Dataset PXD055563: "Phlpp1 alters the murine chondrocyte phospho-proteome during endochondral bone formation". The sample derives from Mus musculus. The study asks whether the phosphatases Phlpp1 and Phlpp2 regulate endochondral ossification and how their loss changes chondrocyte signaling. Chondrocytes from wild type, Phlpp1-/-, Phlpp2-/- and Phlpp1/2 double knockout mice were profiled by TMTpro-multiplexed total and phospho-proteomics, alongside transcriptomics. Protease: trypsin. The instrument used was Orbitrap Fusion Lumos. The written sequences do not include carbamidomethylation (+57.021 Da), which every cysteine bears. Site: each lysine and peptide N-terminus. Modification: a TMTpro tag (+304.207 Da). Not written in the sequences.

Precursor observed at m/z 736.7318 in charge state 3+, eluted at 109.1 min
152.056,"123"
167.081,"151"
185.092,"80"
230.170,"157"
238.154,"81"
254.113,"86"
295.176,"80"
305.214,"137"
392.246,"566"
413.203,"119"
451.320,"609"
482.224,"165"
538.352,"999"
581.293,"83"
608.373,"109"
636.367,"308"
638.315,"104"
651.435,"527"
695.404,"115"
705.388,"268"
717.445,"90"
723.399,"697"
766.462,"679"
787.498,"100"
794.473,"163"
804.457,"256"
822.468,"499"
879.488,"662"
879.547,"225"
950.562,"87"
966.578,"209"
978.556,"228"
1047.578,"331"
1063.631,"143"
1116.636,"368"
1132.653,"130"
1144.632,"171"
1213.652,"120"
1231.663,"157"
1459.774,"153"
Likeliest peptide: SPFSVGVS[+79.9663]PSLDLSK
ID confidence: 99%
Modifications: phosphorylation on S8 | Elemental formula: C84[13C]14H161N18[15N]4O32P | Theoretical neutral mass: 2207.1736 Da | Backbone bonds with an ion: 13 of 14 | Precursor neutral mass: 2207.174 Da | Residues the ladder does not order: P2-F3
Explained peaks: 538.352 y2+; 723.399 b4+; 766.462 y4+; 879.488 b6+; 451.320 y1+; 392.246 b1+; 651.435 y3+; 822.468 b5+; 1047.578 b8-H3PO4+; 636.367 b3+; 705.388 b4-H2O+; 804.457 b5-H2O+; 978.556 b7+; 879.547 y5+; 966.578 y6+; 1144.632 b9-H3PO4+; 794.473 a5+; 1231.663 b10-H3PO4+; 1459.774 b12-H3PO4+; 167.081 internal PS-H2O; 1063.631 y7+; 305.214 whole tag; 1132.653 y8-H3PO4+; 413.203 internal PSLD; 695.404 a4+; 608.373 a3+; 950.562 a7+; 185.092 internal PS